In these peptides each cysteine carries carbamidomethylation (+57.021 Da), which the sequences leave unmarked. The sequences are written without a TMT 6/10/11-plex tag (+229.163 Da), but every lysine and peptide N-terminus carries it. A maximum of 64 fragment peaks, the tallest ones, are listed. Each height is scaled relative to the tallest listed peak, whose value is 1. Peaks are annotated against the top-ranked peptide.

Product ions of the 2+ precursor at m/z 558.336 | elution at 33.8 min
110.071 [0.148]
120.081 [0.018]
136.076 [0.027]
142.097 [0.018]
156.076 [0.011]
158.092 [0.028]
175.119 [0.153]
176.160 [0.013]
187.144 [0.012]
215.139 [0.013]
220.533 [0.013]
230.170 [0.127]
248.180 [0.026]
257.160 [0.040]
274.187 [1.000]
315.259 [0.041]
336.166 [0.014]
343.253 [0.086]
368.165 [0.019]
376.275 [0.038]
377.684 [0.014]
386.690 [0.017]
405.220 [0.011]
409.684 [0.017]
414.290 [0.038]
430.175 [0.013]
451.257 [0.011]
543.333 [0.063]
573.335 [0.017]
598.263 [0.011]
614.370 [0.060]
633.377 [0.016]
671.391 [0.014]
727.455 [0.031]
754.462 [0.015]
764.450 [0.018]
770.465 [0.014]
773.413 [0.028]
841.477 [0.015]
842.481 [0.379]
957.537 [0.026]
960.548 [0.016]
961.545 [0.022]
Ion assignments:
| m/z | ion |
|---|---|
| 175.119 | y1 |
| 274.187 | y2 |
| 573.335 | y5 |
| 773.413 | y7 |
| 343.253 | b1 |
| 414.290 | b2 |
| 543.333 | b3 |
| 614.370 | b4 |
| 727.455 | b5 |
| 842.481 | b6 |
| 158.092 | y1-NH3 |
| 257.160 | y2-NH3 |
| 315.259 | a1 |
| 230.170 | cleaved tag |
Likeliest peptide: IAEALDVR
Conf.: 99%
PTMs: only the fixed ones
Chemical formula: C46[13C]4H87N12[15N]O15
Monoisotopic mass: 1114.6549 Da
Cleavages seen: 7 of 7
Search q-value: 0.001
Precursor neutral mass: 1114.657 Da

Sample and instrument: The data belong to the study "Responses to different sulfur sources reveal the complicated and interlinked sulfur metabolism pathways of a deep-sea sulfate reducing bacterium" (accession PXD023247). Taxonomy: Oceanidesulfovibrio marinus. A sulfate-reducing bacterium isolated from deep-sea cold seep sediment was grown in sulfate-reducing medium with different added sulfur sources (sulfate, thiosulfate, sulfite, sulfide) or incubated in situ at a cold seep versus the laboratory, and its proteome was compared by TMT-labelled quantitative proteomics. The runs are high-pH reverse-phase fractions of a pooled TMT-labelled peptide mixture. Sample details: run type: fraction series; strain: CS1; material: cells. enzyme=trypsin. Instrument used: Q Exactive Plus. Fragmentation used: HCD.